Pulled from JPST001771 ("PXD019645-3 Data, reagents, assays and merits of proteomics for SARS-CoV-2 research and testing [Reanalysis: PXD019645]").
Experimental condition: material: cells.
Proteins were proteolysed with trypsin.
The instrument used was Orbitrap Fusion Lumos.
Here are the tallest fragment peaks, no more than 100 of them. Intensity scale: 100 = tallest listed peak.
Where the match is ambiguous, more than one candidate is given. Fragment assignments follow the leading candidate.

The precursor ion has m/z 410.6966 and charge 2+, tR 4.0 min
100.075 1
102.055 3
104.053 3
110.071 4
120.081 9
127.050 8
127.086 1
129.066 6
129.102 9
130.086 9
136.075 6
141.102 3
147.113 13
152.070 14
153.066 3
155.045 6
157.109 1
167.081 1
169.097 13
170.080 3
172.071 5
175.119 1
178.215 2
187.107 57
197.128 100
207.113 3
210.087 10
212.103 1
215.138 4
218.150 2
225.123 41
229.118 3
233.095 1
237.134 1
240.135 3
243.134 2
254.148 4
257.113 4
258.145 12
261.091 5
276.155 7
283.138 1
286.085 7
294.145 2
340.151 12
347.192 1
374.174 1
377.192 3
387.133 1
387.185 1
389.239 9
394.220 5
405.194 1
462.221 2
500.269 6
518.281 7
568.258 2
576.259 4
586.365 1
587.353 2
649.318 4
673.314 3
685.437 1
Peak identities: 147.113 = y1, 258.145 = y2-H2O, 129.102 = y1-H2O, 389.239 = y3, 130.086 = y1-NH3, 286.085 = b3-NH3, 276.155 = y2, 518.281 = y4, 155.045 = b2-NH3, 500.269 = y4-H2O, 172.071 = b2, 649.318 = y5, 102.055 = Imm-E, 104.053 = Imm-M
Interpretation: GNMELEK
Posterior probability: 98%
Elemental formula: C33H57N9O13S
Precursor error: -1.2 ppm
Intensity explained: 22%
Backbone bonds with an ion: 5 of 6
Order not fixed by the main ion series: G1-N2